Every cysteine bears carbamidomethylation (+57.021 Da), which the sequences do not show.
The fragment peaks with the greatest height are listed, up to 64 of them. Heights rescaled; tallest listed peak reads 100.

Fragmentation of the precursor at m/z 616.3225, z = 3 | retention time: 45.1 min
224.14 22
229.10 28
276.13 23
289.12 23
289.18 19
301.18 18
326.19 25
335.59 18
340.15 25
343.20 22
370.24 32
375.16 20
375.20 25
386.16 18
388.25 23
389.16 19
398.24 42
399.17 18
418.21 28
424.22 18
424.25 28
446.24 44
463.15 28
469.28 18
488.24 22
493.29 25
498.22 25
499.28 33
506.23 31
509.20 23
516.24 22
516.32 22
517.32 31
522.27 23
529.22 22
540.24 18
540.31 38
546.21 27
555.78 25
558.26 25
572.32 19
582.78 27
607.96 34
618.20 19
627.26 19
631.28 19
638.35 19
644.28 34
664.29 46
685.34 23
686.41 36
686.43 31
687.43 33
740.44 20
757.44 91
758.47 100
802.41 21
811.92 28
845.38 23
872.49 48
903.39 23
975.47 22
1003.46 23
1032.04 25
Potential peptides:
  VQFATDAELDAAVQVAAK: 0.99
Modifications: none
Formula: C81H131N21O28
Calculated monoisotopic mass: 1845.9472 Da
Matched intensity: 28%
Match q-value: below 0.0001
Taxon: Caulobacter vibrioides
Observed mass: 1845.946 Da
Residues whose order the peaks leave open: V1-F3, T5-E8, A12-V13, A16-K18
Interpreted peaks:
y3: 289.18
y4-H2O: 370.24
b3: 375.20
y4: 388.25
int(AVQV): 398.24
b4: 446.24
y10 2+: 493.29
y5-NH3: 499.28
y5: 516.32
y7: 686.43
y8-NH3: 740.44
y8: 757.44
b8-NH3: 845.38
y9: 872.49
b9: 975.47

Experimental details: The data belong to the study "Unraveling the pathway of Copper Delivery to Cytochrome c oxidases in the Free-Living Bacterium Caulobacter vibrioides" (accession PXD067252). Taxon: Caulobacter vibrioides NA1000. Recorded for this sample: strain: NA1000; material: whole cells. Digested with trypsin. Instrument | timsTOF Pro.